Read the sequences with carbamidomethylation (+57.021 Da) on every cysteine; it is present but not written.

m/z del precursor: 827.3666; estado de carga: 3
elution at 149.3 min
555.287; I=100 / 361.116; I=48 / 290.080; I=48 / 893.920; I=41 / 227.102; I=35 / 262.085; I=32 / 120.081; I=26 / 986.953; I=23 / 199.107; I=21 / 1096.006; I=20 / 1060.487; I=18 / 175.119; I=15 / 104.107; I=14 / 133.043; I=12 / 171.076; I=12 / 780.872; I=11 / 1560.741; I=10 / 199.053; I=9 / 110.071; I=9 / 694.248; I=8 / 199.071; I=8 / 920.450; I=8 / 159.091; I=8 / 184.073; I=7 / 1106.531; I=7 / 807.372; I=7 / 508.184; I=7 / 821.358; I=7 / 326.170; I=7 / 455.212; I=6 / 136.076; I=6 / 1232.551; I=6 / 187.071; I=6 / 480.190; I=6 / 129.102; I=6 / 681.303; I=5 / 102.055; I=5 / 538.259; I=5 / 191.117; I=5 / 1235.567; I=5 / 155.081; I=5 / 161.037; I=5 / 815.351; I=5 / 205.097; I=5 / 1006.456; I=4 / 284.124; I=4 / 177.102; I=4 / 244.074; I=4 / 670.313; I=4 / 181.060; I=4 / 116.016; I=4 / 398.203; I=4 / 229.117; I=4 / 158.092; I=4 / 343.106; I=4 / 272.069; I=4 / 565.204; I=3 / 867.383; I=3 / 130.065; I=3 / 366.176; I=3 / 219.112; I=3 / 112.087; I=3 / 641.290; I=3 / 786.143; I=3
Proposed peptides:
1. CEAFGEPEPEVEWLHDPGPER - 99%
PTMs: only the fixed ones; Chemical formula: C109H154N28O37S; Calculated mass: 2479.0750 Da; Precursor mass error: +1.2 ppm; Matched intensity: 85%; Cleavages seen: 13 of 20; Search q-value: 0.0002; Neutral mass: 2479.078 Da; Stretches of unproven order: C1-E2, P7-E8, P9-V11, P17-E20
What each peak is:
  175.119 y1
  555.287 y5
  670.313 y6
  807.372 y7
  920.450 y8
  1106.531 y9
  1235.567 y10
  1560.741 y13
  780.872 y13 2+
  893.920 y15 2+
  986.953 y17 2+
  1060.487 y18 2+
  1096.006 y19 2+
  290.080 b2
  361.116 b3
  508.184 b4
  565.204 b5
  694.248 b6
  158.092 y1-NH3
  538.259 y5-NH3
  272.069 b2-H2O
  343.106 b3-H2O
  133.043 a1
  262.085 a2
  480.190 a4
  821.358 precursor-H2O 3+
  155.081 int. PG
  177.102 int. FG-CO
  187.071 int. GE
  191.117 int. AF-CO
  199.107 int. EP-CO
  205.097 int. FG
  219.112 int. AF
  227.102 int. EP
  229.117 int. EV
  284.124 int. GEP
  326.170 int. PEV
  366.176 int. LHD
  455.212 int. EPEV
  641.290 int. PEVEW
  681.303 int. PEPEVE
  102.055 immonium E
  110.071 immonium H
  112.087 immonium R-NH3
  120.081 immonium F
  159.091 immonium W

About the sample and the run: Sample source (organism): Brugia malayi. enzyme=trypsin. Data were collected on Q Exactive.